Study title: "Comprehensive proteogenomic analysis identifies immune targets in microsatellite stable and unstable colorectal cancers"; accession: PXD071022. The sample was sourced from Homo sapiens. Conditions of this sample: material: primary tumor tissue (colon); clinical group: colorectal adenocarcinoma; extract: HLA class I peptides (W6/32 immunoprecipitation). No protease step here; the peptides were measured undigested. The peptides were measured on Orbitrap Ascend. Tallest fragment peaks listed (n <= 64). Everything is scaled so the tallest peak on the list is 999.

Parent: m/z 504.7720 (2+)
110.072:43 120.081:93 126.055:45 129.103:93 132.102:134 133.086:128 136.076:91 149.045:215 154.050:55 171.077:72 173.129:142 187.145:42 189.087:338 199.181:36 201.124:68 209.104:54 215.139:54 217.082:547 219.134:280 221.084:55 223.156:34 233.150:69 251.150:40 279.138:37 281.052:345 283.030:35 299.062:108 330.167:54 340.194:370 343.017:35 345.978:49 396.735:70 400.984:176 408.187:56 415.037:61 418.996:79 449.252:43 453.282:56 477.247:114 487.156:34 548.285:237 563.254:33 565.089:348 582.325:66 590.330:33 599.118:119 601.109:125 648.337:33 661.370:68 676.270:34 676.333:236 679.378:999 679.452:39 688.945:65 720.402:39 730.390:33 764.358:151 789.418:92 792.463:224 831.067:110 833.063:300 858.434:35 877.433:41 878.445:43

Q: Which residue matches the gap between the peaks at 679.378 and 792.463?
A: Spacing 113.085 -> leucine or isoleucine (L/I), residue mass 113.084.

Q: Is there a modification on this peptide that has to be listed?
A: No modifications to list.

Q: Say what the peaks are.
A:
132.102 y1
453.282 y4
582.325 y5
679.378 y6
792.463 y7
396.735 y7(2+)
217.082 b2
330.167 b3
661.370 y6-18
189.087 a2
477.247 internal-PELH
548.285 internal-PELHA
110.072 imm H

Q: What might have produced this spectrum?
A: SELPELHAL - 99%

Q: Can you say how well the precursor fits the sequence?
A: Since the calculated m/z is 504.7717, the error works out to +0.7 ppm.